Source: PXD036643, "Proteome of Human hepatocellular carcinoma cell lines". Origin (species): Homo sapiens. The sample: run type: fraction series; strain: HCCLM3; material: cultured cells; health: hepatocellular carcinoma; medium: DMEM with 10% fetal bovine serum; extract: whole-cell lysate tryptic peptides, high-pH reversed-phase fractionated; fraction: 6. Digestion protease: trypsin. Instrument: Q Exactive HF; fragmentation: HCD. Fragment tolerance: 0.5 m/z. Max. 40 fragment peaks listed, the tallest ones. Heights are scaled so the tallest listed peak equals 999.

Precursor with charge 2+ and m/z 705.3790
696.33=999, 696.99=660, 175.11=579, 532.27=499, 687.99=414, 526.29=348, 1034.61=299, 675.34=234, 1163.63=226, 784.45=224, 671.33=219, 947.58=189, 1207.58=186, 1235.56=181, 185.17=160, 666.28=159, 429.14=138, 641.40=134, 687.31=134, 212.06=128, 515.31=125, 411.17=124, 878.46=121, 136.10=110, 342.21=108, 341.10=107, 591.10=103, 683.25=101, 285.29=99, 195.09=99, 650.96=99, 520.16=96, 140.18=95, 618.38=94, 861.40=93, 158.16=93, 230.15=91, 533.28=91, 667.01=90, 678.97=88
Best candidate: QTESYLRPLFR
Chance of being right: 99%
Alternative assignments: -
Modifications: none
Elemental formula: C64H100N18O18
Calculated monoisotopic mass: 1408.7463 Da
Precursor mass error: -2.0 ppm
Bond coverage: 5 of 10
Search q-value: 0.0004
Source protein: Pre-mRNA-splicing factor 18 (PRPF18, Q99633)
Position in protein: 225-235
Residues the ladder does not order: S4-R7, P8-F10
Peaks accounted for: Y immonium at 136.10, y1 at 175.11, b2-18 at 212.06, b2 at 230.15, b3-18 at 341.10, b3-17 at 342.21, b4-17 at 429.14, y4-17 at 515.31, y8^2 at 526.29, y4 at 532.27, y4 M+1 at 533.28, b5-18 or y9^2 at 591.10, b10^2 at 618.38, y10^2 at 641.40, y5-17 at 671.33, prec-18^2 at 696.33, y6-17 at 784.45, b7-17 at 861.40, b7 at 878.46, y8-17 at 1034.61, y9-17 at 1163.63, a10 at 1207.58, b10 at 1235.56